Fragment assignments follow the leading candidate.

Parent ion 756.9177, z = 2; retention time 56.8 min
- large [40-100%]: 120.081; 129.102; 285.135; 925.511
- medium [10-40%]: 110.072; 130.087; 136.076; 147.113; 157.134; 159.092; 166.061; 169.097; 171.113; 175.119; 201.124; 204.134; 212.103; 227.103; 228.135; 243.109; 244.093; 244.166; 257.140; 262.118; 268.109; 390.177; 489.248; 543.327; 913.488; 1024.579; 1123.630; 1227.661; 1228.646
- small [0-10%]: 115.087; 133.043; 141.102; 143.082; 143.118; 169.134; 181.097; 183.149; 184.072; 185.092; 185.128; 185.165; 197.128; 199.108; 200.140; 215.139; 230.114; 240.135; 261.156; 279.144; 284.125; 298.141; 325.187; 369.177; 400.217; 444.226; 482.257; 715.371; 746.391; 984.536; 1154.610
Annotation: y1 +R 175.12 | y5 543.33 | y7 +GD 715.37 | y9 +PI 925.51 | y10 +V 1024.58 | y11 +V 1123.63 | b2 +FN 262.12 | b3 +Q 390.18 | b4 +V 489.25 | int(GDA) 244.09 | int(DAP) 284.13 | immonium F 120.08
Call: FNQVVPIGDAPTVR
Confidence: 99%
Close rivals: n/a
Modifications: none
Calculated mass: 1511.8096 Da
Precursor mass error: +7.4 ppm
Explained intensity: 33%
Precursor neutral mass: 1511.821 Da
Order not fixed by the main ion series: F1-N2, P6-I7, G8-D9, A10-V13

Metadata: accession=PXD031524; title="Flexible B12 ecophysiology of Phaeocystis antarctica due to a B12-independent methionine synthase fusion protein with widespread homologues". Sample from Phaeocystis antarctica. The enzyme used for digestion was trypsin. Acquisition instrument: Q Exactive.